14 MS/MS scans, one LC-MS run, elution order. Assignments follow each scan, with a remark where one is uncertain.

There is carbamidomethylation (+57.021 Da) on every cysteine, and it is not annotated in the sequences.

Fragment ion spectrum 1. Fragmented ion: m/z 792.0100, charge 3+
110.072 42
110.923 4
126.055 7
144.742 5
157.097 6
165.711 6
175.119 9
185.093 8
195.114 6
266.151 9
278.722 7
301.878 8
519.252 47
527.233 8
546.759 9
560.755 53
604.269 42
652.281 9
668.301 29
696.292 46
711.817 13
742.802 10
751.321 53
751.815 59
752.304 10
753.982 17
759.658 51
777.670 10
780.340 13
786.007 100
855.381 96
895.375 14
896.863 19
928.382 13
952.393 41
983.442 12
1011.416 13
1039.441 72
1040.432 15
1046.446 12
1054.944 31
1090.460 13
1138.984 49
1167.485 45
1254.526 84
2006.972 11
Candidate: PPASSAASADQHSQSGSSSDNTER
Reliability: 0.99
Modifications: none | Monoisotopic mass: 2373.0065 Da | Error: +0.7 ppm | Organism: Homo sapiens | Precursor neutral mass: 2373.008 Da
Marked peaks: 110.07 = H immonium | 175.12 = y1 | 195.11 = b2 | 266.15 = b3 | 519.25 = y4 | 560.76 = b12(2+) | 604.27 = b13(2+) | 668.30 = b14(2+) | 696.29 = y13(2+) | 711.82 = b15(2+) | 751.32 = y14-18(2+) | 751.82 = y14-17(2+) | 759.66 = y23(3+) | 786.01 = p-18(3+) | 855.38 = b10 | 895.38 = y8 | 896.86 = y17(2+) | 928.38 = b20(2+) | 952.39 = y9 | 983.44 = b11 | 1011.42 = y20(2+) | 1039.44 = y10 | 1054.94 = y21(2+) | 1090.46 = y22(2+) | 1138.98 = y23(2+) | 1167.49 = y11 | 1254.53 = y12

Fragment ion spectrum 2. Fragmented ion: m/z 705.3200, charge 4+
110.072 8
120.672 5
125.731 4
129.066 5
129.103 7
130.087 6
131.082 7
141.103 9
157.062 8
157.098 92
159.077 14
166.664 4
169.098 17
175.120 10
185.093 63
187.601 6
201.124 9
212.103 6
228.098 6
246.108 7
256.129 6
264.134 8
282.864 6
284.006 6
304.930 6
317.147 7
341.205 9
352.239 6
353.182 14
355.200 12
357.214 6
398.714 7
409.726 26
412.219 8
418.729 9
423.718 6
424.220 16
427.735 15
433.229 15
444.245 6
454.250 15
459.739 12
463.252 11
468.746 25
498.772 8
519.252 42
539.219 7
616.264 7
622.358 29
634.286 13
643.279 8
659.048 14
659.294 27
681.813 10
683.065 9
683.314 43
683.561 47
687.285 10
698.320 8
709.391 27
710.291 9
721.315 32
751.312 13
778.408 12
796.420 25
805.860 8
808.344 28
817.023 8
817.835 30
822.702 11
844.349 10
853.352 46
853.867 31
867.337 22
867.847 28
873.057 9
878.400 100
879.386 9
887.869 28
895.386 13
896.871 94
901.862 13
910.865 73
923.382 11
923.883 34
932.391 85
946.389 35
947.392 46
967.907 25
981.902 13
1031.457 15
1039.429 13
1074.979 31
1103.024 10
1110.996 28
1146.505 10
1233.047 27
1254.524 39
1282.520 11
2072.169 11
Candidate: KTKSPPASSAASADQHSQSGSSSDNTER
Reliability: 0.90
Modifications: none | Monoisotopic mass: 2817.2761 Da | Error: -8.9 ppm | Organism: Homo sapiens | Precursor neutral mass: 2817.251 Da
Marked peaks: 110.07 = H immonium | 175.12 = y1 | 228.10 = internal-ASS-18 | 246.11 = internal-ASS | 256.13 = internal-PAS | 317.15 = internal-ASSA | 353.18 = internal-SPPA | 519.25 = y4 | 616.26 = y5-18 | 622.36 = b6-17 | 634.29 = y5 | 687.29 = y13-18(2+) | 721.32 = y6 | 751.31 = y14-18(2+) | 808.34 = y7 | 817.84 = y15(2+) | 844.35 = y16-18(2+) | 853.35 = y16(2+) | 887.87 = y17-18(2+) | 895.39 = y8 | 896.87 = y17(2+) | 923.38 = y18-18(2+) | 923.88 = y18-17(2+) | 932.39 = y18(2+) | 967.91 = y19(2+) | 1039.43 = y10 | 1254.52 = y12

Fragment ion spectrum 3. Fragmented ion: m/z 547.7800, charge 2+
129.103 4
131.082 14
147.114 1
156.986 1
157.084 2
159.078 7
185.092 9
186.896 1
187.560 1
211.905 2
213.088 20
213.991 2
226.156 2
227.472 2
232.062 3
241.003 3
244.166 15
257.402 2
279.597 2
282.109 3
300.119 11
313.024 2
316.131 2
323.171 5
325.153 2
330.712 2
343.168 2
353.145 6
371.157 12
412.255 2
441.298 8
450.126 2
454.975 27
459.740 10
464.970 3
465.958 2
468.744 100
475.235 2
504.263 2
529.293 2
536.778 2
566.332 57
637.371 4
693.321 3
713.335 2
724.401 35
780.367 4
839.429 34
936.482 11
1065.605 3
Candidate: SAPDSAPGPAPK
Reliability: 0.99
Modifications: none | Monoisotopic mass: 1093.5404 Da | Error: +4.6 ppm | Organism: Homo sapiens | Precursor neutral mass: 1093.545 Da
Marked peaks: 129.10 = y1-18 | 131.08 = a2 | 147.11 = y1 | 159.08 = b2 | 185.09 = internal-PD-28 | 213.09 = internal-PD | 226.16 = y2-18 | 244.17 = y2 | 282.11 = internal-PDS-18 | 300.12 = internal-PDS | 323.17 = internal-APGP | 353.15 = b4-18 | 371.16 = b4 | 412.26 = y4 | 459.74 = y10-18(2+) | 468.74 = y10(2+) | 504.26 = y11(2+) | 566.33 = y6 | 637.37 = y7 | 724.40 = y8 | 839.43 = y9 | 936.48 = y10

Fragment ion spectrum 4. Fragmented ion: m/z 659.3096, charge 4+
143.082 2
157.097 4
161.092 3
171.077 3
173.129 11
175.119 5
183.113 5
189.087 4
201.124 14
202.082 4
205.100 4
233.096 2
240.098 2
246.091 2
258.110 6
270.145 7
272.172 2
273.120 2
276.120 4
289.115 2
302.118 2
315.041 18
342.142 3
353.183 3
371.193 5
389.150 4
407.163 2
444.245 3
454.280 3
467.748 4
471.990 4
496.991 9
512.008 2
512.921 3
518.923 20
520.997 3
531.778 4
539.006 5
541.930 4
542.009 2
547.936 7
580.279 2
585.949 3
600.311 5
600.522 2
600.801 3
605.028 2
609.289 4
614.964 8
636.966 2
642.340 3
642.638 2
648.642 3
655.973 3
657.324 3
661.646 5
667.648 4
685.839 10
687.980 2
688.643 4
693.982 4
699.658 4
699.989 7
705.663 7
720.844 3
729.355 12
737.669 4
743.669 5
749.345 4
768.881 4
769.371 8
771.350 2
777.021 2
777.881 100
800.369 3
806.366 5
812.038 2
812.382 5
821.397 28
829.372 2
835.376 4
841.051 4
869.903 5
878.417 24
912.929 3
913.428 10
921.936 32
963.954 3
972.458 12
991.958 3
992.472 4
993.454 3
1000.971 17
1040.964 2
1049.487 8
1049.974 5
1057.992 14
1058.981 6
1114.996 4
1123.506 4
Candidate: ISSTMNGTSNSPSGNHQSSFANRPR
Reliability: 0.99
Modifications: none | Monoisotopic mass: 2633.2001 Da | Error: +3.5 ppm | Organism: Homo sapiens | Precursor neutral mass: 2633.209 Da
Marked peaks: 161.09 = internal-ST-28 | 171.08 = internal-ST-18 | 173.13 = a2 | 175.12 = y1 | 183.11 = b2-18 | 189.09 = internal-ST | 201.12 = b2 | 202.08 = internal-SN | 205.10 = internal-TM-28 | 233.10 = internal-TM | 246.09 = internal-MN | 258.11 = internal-SST-18 | 270.15 = b3-18 | 272.17 = y2 | 273.12 = internal-NGT | 276.12 = internal-SST | 289.12 = internal-SNS | 371.19 = b4-18 | 407.16 = internal-SSTM | 467.75 = y8(2+) | 518.92 = y14(3+) | 531.78 = y9(2+) | 547.94 = y15(3+) | 585.95 = y16(3+) | 600.31 = y10(2+) | 614.96 = y17(3+) | 648.64 = y18(3+) | 657.32 = y11(2+) | 667.65 = y19(3+) | 685.84 = y12(2+) | 705.66 = y20(3+) | 720.84 = y13-17(2+) | 729.36 = y13(2+) | 749.35 = y21(3+) | 768.88 = y14-18(2+) | 769.37 = y14-17(2+) | 777.88 = y14(2+) | 812.04 = y23(3+) | 821.40 = y15(2+) | 841.05 = y24(3+) | 869.90 = y16-17(2+) | 878.42 = y16(2+) | 912.93 = y17-18(2+) | 913.43 = y17-17(2+) | 921.94 = y17(2+) | 963.95 = y18-17(2+) | 972.46 = y18(2+) | 991.96 = y19-18(2+) | 1000.97 = y19(2+) | 1049.49 = y20-17(2+) | 1057.99 = y20(2+) | 1115.00 = y21-17(2+) | 1123.51 = y21(2+)

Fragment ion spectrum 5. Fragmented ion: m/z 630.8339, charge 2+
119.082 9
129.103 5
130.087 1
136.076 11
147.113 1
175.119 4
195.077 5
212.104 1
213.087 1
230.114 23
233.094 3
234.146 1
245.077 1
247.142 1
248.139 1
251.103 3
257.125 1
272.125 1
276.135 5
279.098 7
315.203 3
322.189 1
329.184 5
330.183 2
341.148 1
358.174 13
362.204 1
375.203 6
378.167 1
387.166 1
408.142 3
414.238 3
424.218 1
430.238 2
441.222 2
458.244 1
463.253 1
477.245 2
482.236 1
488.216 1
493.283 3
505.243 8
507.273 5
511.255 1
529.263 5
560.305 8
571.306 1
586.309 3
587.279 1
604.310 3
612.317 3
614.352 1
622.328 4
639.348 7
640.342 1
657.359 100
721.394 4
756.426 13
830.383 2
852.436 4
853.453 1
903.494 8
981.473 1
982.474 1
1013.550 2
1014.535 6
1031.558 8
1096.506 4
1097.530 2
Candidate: TQQFVPPTQSK
Reliability: 0.99
Modifications: none | Monoisotopic mass: 1259.6510 Da | Error: +1.8 ppm | Organism: Homo sapiens | Precursor neutral mass: 1259.653 Da
Marked peaks: 129.10 = y1-18 | 130.09 = y1-17 | 147.11 = y1 | 212.10 = b2-18 | 213.09 = b2-17 | 230.11 = b2 | 234.15 = y2 | 248.14 = internal-QF-28 | 257.13 = internal-QQ | 276.14 = internal-QF | 329.18 = y6(2+) | 330.18 = a3 | 341.15 = b3-17 | 358.17 = b3 | 362.20 = y3 | 375.20 = internal-QFV | 424.22 = internal-PPTQ | 463.25 = y4 | 477.25 = a4 | 488.22 = b4-17 | 505.24 = b4 | 507.27 = y9-18(2+) | 511.26 = internal-PPTQS | 560.31 = y5 | 571.31 = y10-18(2+) | 587.28 = b5-17 | 604.31 = b5 | 622.33 = p-17(2+) | 639.35 = y6-18 | 657.36 = y6 | 756.43 = y7 | 903.49 = y8 | 1013.55 = y9-18 | 1014.54 = y9-17 | 1031.56 = y9 | 1097.53 = b10-17

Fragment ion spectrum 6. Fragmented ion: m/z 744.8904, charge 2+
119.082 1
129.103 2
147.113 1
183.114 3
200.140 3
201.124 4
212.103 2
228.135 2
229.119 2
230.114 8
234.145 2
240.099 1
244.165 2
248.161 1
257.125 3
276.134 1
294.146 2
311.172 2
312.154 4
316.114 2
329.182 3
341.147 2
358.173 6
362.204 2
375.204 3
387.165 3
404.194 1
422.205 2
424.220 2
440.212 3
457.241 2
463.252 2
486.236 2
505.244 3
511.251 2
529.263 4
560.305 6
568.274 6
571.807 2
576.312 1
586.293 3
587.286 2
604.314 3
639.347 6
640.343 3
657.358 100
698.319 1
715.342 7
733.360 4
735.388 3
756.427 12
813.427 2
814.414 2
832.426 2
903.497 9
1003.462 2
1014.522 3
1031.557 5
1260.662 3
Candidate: Q(+0.98)VTQQFVPPTQSK
Reliability: 0.70
Also possible: QVTQQFVPPTQSK isolated at M+1 0.20; QVTQ(+0.98)QFVPPTQSK 0.05
Organism: Homo sapiens | Precursor neutral mass: 1487.766 Da
Marked peaks under the best match: 129.10 = y1-18 | 147.11 = y1 | 201.12 = a2 | 212.10 = internal-TQ-18 | 229.12 = b2 | 230.11 = internal-TQ | 234.15 = y2 | 257.13 = internal-QQ | 276.13 = internal-QF | 312.15 = b3-18 | 329.18 = y6(2+) | 358.17 = internal-TQQ | 362.20 = y3 | 375.20 = internal-QFV | 404.19 = internal-QQF | 424.22 = internal-PPTQ | 440.21 = b4-18 | 457.24 = internal-VTQQ | 463.25 = y4 | 505.24 = internal-TQQF | 511.25 = internal-PPTQS | 560.31 = y5 | 568.27 = b5-18 | 639.35 = y6-18 | 657.36 = y6 | 715.34 = b6-18 | 733.36 = b6 | 756.43 = y7 | 814.41 = b7-18 | 832.43 = b7 | 903.50 = y8 | 1014.52 = y9-17 | 1031.56 = y9 | 1260.66 = y11

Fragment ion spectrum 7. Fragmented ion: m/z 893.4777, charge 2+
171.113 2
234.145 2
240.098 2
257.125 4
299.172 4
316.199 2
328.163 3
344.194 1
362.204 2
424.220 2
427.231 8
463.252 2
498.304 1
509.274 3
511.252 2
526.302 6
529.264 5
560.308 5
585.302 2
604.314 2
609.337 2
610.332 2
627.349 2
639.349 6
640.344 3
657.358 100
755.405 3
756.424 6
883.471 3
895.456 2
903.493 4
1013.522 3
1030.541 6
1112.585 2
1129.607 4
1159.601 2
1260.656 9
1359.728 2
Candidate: VAQQVTQQFVPPTQSK
Reliability: 0.99
Modifications: none | Monoisotopic mass: 1784.9421 Da | Error: -0.7 ppm | Organism: Homo sapiens | Precursor neutral mass: 1784.941 Da
Marked peaks: 171.11 = b2 | 234.15 = y2 | 257.13 = internal-QQ | 299.17 = b3 | 328.16 = internal-AQQ | 344.19 = y3-18 | 362.20 = y3 | 424.22 = internal-PPTQ | 427.23 = b4 | 463.25 = y4 | 498.30 = a5 | 509.27 = b5-17 | 511.25 = internal-PPTQS | 526.30 = b5 | 560.31 = y5 | 609.34 = b6-18 | 627.35 = b6 | 639.35 = y6-18 | 657.36 = y6 | 755.41 = b7 | 756.42 = y7 | 883.47 = b8 | 903.49 = y8 | 1030.54 = b9 | 1112.59 = b10-17 | 1129.61 = b10 | 1159.60 = y10 | 1260.66 = y11 | 1359.73 = y12

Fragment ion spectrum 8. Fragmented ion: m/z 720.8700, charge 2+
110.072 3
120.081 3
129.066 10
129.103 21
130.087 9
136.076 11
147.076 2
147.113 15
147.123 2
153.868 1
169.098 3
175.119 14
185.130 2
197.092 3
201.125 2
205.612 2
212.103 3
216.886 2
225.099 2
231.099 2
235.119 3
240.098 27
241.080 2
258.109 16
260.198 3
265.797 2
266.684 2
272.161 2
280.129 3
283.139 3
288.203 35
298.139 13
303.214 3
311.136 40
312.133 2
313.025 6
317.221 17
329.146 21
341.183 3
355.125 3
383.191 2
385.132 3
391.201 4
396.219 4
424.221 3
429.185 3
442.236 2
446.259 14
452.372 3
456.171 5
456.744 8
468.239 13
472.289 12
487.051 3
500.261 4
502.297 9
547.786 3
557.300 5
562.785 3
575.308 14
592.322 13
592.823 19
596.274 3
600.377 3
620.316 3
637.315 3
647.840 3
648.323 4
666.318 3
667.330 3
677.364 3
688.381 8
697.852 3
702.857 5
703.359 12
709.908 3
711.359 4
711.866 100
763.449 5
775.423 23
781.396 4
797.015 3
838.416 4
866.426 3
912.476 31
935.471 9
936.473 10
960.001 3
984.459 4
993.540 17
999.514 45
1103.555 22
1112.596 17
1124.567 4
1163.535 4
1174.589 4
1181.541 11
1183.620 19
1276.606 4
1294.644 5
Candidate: Q(+0.98)QALSHSIEEGLK
Reliability: 0.90
Also possible: QQ(+0.98)ALSHSIEEGLK 0.05
Modifications: deamidation on Q1 | Monoisotopic mass: 1439.7256 Da | Error: -0.1 ppm | Organism: Homo sapiens | Precursor neutral mass: 1439.725 Da
Marked peaks under the best match: 110.07 = H immonium | 129.10 = y1-18 | 130.09 = y1-17 | 147.11 = y1 | 185.13 = internal-AL | 201.13 = internal-LS | 225.10 = internal-SH | 240.10 = b2-18 | 241.08 = b2-17 | 258.11 = b2 | 260.20 = y2 | 272.16 = internal-ALS | 311.14 = b3-18 | 312.13 = internal-SHS | 317.22 = y3 | 329.15 = b3 | 424.22 = b4-18 | 442.24 = b4 | 446.26 = y4 | 456.74 = y8(2+) | 500.26 = y9(2+) | 547.79 = y10-18(2+) | 557.30 = y5-18 | 575.31 = y5 | 592.32 = y11(2+) | 592.82 = y11(2+) iso1 | 647.84 = y12-17(2+) | 666.32 = b6 | 688.38 = y6 | 711.87 = p-18(2+) | 775.42 = y7 | 866.43 = b8 | 912.48 = y8 | 999.51 = y9 | 1112.60 = y10 | 1163.54 = b11-18 | 1181.54 = b11 | 1183.62 = y11 | 1276.61 = b12-18 | 1294.64 = b12

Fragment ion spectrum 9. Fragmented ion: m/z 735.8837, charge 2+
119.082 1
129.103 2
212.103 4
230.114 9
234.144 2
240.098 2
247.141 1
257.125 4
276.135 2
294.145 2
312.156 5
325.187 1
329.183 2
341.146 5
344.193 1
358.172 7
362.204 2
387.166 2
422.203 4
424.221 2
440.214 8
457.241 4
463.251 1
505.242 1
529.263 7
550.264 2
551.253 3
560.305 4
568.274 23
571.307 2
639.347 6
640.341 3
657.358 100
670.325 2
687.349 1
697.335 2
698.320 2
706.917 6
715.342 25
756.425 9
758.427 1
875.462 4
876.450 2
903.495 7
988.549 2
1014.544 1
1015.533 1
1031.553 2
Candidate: (-17.03)-QVTQQFVPPTQSK
Reliability: 0.99
Modifications: cyclisation to pyroglutamate on the N-terminus | Monoisotopic mass: 1469.7514 Da | Error: +1.0 ppm | Organism: Homo sapiens | Precursor neutral mass: 1469.753 Da
Marked peaks: 129.10 = y1-18 | 212.10 = internal-TQ-18 | 230.11 = internal-TQ | 234.14 = y2 | 257.13 = internal-QQ | 276.14 = internal-QF | 294.15 = b3-18 | 312.16 = b3 | 329.18 = y6(2+) | 344.19 = y3-18 | 358.17 = internal-TQQ | 362.20 = y3 | 422.20 = b4-18 | 424.22 = internal-PPTQ | 440.21 = b4 | 457.24 = internal-VTQQ | 463.25 = y4 | 505.24 = internal-TQQF | 550.26 = b5-18 | 551.25 = b5-17 | 560.31 = y5 | 568.27 = b5 | 571.31 = y10-18(2+) | 639.35 = y6-18 | 657.36 = y6 | 687.35 = a6 | 697.34 = b6-18 | 698.32 = b6-17 | 715.34 = b6 | 756.43 = y7 | 903.50 = y8 | 1031.55 = y9

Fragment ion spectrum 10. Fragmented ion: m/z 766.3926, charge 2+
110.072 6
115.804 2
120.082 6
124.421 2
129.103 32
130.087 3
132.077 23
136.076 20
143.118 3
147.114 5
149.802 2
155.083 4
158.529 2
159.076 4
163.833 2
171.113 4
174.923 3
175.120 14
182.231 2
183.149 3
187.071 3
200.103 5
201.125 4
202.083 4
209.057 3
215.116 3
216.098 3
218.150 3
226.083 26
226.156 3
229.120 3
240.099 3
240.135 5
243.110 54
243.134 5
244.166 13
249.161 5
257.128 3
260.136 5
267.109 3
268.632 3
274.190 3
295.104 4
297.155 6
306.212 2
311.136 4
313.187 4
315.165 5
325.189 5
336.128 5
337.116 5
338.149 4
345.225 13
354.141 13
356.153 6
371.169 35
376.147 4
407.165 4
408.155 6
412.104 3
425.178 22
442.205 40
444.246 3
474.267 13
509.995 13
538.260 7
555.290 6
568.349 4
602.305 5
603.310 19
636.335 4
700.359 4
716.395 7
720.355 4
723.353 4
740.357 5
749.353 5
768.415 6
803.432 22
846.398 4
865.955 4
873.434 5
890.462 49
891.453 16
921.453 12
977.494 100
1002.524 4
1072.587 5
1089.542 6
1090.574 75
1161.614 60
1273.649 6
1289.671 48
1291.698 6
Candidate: NQQALSSSIEEGLR
Reliability: 0.99
Modifications: none | Monoisotopic mass: 1530.7638 Da | Error: +4.5 ppm | Organism: Homo sapiens | Precursor neutral mass: 1530.771 Da
Marked peaks: 143.12 = internal-GL-28 | 159.08 = internal-EG-28 | 171.11 = internal-GL | 175.12 = y1 | 187.07 = internal-EG | 200.10 = internal-QA | 201.13 = internal-LS | 215.12 = a2 | 226.08 = b2-17 | 243.11 = b2 | 243.13 = internal-IE | 257.13 = internal-QQ | 313.19 = internal-QAL | 345.23 = y3 | 354.14 = b3-17 | 371.17 = b3 | 425.18 = b4-17 | 442.21 = b4 | 474.27 = y4 | 538.26 = b5-17 | 555.29 = b5 | 603.31 = y5 | 636.34 = y12-18(2+) | 700.36 = y13-18(2+) | 716.40 = y6 | 803.43 = y7 | 873.43 = y8-17 | 890.46 = y8 | 977.49 = y9 | 1090.57 = y10 | 1161.61 = y11 | 1289.67 = y12

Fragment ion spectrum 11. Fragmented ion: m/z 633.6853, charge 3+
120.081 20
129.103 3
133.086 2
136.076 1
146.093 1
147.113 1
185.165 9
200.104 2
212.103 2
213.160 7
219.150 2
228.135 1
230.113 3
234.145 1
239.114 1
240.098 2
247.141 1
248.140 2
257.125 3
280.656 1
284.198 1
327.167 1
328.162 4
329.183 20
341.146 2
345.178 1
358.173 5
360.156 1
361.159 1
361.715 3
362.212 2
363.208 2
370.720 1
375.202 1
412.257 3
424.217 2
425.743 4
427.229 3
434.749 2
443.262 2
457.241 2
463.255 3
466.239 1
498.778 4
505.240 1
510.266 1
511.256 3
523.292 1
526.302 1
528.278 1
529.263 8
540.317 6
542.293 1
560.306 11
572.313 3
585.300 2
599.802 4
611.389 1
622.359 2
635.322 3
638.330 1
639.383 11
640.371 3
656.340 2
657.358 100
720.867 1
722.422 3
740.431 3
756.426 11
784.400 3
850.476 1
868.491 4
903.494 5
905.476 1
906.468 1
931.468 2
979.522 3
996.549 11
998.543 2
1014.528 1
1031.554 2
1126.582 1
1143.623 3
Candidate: LVAQQVTQQFVPPTQSK
Reliability: 0.99
Modifications: none | Monoisotopic mass: 1898.0262 Da | Error: +4.2 ppm | Organism: Homo sapiens | Precursor neutral mass: 1898.034 Da
Marked peaks: 120.08 = F immonium | 129.10 = y1-18 | 147.11 = y1 | 185.17 = a2 | 200.10 = internal-AQ | 212.10 = internal-TQ-18 | 213.16 = b2 | 228.14 = internal-QV | 230.11 = internal-TQ | 234.15 = y2 | 257.13 = internal-QQ | 280.66 = y5(2+) | 284.20 = b3 | 327.17 = internal-PTQ | 328.16 = internal-AQQ | 329.18 = y6(2+) | 345.18 = y3-17 | 358.17 = internal-TQQ | 375.20 = internal-QFV | 412.26 = b4 | 424.22 = internal-PPTQ | 427.23 = internal-VAQQ | 457.24 = internal-QQVT | 463.26 = y4 | 505.24 = internal-TQQF | 511.26 = internal-PPTQS | 523.29 = b5-17 | 540.32 = b5 | 542.29 = y5-18 | 560.31 = y5 | 611.39 = a6 | 622.36 = b6-17 | 639.38 = b6 | 657.36 = y6 | 722.42 = b7-18 | 740.43 = b7 | 756.43 = y7 | 850.48 = b8-18 | 868.49 = b8 | 903.49 = y8 | 979.52 = b9-17 | 996.55 = b9 | 1014.53 = y9-17 | 1031.55 = y9 | 1126.58 = b10-17 | 1143.62 = b10

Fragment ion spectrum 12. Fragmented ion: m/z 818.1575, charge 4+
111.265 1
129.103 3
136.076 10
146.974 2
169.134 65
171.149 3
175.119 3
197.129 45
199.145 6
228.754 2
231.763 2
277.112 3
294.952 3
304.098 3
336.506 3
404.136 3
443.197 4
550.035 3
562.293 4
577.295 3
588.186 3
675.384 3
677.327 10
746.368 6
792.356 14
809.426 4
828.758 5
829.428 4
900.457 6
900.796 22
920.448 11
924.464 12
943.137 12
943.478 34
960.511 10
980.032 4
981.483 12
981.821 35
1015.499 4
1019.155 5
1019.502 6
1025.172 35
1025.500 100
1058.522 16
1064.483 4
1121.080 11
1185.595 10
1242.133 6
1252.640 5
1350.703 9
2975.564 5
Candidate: PVMDGASEIELVFRPHPTLMEKDDSAQTR
Reliability: 0.90
Modifications: none | Monoisotopic mass: 3268.5856 Da | Error: +4.7 ppm | Organism: Homo sapiens | Precursor neutral mass: 3268.601 Da
Marked peaks: 169.13 = a2 | 175.12 = y1 | 197.13 = b2 | 304.10 = internal-MDG | 443.20 = b4 | 562.29 = y5 | 677.33 = y6 | 746.37 = y13(2+) | 792.36 = y7 | 900.46 = y23(3+) | 920.45 = y8 | 943.14 = y25(3+) | 943.48 = y25(3+) iso1 | 981.48 = y26(3+) | 981.82 = y26(3+) iso1 | 1025.17 = y27(3+) | 1025.50 = y27(3+) iso1 | 1121.08 = y19(2+) | 1185.60 = y20(2+) | 1242.13 = y21(2+)

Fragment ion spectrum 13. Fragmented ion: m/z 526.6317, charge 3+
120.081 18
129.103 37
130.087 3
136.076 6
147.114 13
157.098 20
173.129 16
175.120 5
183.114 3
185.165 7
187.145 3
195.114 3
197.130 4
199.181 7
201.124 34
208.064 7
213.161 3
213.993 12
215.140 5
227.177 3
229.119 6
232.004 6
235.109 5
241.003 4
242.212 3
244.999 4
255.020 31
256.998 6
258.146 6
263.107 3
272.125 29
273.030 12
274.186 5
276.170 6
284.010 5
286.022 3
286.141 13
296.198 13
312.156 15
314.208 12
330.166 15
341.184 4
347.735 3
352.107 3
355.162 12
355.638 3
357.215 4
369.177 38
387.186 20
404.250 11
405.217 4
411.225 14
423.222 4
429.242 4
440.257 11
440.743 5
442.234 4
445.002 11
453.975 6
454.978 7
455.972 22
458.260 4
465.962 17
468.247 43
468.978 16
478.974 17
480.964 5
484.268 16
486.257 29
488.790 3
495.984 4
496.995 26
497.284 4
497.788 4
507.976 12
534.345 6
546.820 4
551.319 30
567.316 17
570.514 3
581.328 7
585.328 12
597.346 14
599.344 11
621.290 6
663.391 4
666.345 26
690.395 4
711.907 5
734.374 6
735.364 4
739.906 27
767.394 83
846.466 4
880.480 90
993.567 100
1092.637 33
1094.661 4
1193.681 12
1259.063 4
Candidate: VGDLTVIITDFKEK
Reliability: 0.99
Modifications: none | Monoisotopic mass: 1576.8712 Da | Error: +1.3 ppm | Organism: Homo sapiens | Precursor neutral mass: 1576.873 Da
Marked peaks: 120.08 = F immonium | 129.10 = a2 | 130.09 = y1-17 | 147.11 = y1 | 157.10 = b2 | 173.13 = internal-TV-28 | 183.11 = internal-TV-18 | 185.17 = internal-VI-28 | 187.15 = internal-LT-28 | 197.13 = internal-LT-18 | 199.18 = internal-II-28 | 201.12 = internal-TV | 213.16 = internal-VI | 215.14 = internal-LT | 227.18 = internal-II | 229.12 = internal-DL | 258.15 = y2-18 | 272.13 = b3 | 276.17 = internal-FK | 286.14 = internal-GDL | 296.20 = internal-LTV-18 | 312.16 = internal-DLT-18 | 314.21 = internal-LTV | 330.17 = internal-DLT | 387.19 = internal-GDLT | 404.25 = y3 | 405.22 = internal-FKE | 440.74 = y7(2+) | 458.26 = a5 | 468.25 = b5-18 | 486.26 = b5 | 497.28 = y8(2+) | 497.79 = y8(2+) iso1 | 546.82 = y9(2+) | 551.32 = y4 | 567.32 = b6-18 | 585.33 = b6 | 597.35 = y10(2+) | 666.35 = y5 | 739.91 = y13(2+) | 767.39 = y6 | 880.48 = y7 | 993.57 = y8 | 1092.64 = y9 | 1193.68 = y10

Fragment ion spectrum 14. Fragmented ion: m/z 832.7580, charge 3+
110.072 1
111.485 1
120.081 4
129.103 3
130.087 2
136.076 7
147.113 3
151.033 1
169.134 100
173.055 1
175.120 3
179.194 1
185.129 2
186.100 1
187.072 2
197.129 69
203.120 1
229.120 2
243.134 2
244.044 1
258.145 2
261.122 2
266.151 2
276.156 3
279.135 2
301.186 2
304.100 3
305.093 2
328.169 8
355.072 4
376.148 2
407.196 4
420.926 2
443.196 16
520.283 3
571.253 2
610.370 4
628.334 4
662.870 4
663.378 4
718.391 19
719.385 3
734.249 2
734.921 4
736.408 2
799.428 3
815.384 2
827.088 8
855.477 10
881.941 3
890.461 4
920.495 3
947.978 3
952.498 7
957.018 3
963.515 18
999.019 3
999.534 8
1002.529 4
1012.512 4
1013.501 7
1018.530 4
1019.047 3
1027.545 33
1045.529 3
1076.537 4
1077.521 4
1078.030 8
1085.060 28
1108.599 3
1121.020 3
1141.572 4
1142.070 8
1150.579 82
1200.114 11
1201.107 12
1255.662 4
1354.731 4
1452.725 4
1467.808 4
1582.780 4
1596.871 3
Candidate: PVMDGASEIELVFRPHPTLMEK
Reliability: 0.99
Modifications: none | Monoisotopic mass: 2495.2553 Da | Error: -1.2 ppm | Organism: Homo sapiens | Precursor neutral mass: 2495.252 Da
Marked peaks: 110.07 = H immonium | 120.08 = F immonium | 129.10 = y1-18 | 130.09 = y1-17 | 147.11 = y1 | 169.13 = a2 | 173.06 = internal-DG | 197.13 = b2 | 243.13 = internal-EI | 258.15 = y2-18 | 276.16 = y2 | 328.17 = b3 | 407.20 = y3 | 443.20 = b4 | 520.28 = y4 | 571.25 = b6 | 628.33 = y10(2+) | 718.39 = y6 | 827.09 = p-17(3+) | 855.48 = y14(2+) | 952.50 = y8 | 963.52 = y16(2+) | 999.02 = y17(2+) | 1018.53 = y18-18(2+) | 1027.55 = y18(2+) | 1045.53 = b19(2+) | 1076.54 = y19-17(2+) | 1085.06 = y19(2+) | 1108.60 = y9 | 1141.57 = y20-18(2+) | 1142.07 = y20-17(2+) | 1150.58 = y20(2+) | 1200.11 = y21(2+) | 1255.66 = y10 | 1354.73 = y11 | 1467.81 = y12 | 1596.87 = y13

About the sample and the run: Material from Homo sapiens was analysed. Which fragmentation method? HCD.